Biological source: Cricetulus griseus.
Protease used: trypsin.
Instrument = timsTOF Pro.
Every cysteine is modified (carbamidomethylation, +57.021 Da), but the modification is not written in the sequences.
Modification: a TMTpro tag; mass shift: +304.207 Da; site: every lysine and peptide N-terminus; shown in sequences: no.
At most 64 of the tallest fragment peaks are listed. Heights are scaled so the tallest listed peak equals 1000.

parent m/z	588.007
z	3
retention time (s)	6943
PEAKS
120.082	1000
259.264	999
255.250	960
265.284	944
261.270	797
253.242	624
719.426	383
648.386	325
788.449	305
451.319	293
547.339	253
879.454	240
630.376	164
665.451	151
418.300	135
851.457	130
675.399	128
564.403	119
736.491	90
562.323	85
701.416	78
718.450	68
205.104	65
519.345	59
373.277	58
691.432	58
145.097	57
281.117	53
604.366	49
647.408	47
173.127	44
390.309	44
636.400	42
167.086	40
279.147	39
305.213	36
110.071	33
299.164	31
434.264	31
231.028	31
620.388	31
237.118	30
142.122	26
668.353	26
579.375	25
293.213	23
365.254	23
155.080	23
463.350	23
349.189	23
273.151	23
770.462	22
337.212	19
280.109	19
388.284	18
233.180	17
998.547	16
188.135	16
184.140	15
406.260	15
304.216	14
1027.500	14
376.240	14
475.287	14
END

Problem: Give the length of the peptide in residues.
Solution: 10 residues long.

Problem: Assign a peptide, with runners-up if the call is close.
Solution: IETACFATIK
Confidence in the match: almost certain

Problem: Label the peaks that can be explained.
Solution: 451.319 y1 | 564.403 y2 | 665.451 y3 | 736.491 y4 | 418.300 b1 | 547.339 b2 | 648.386 b3 | 719.426 b4 | 879.454 b5 | 630.376 b3-18 | 701.416 b4-18 | 390.309 a1 | 519.345 a2 | 620.388 a3 | 691.432 a4 | 851.457 a5 | 120.082 imm. F | 305.213 whole tag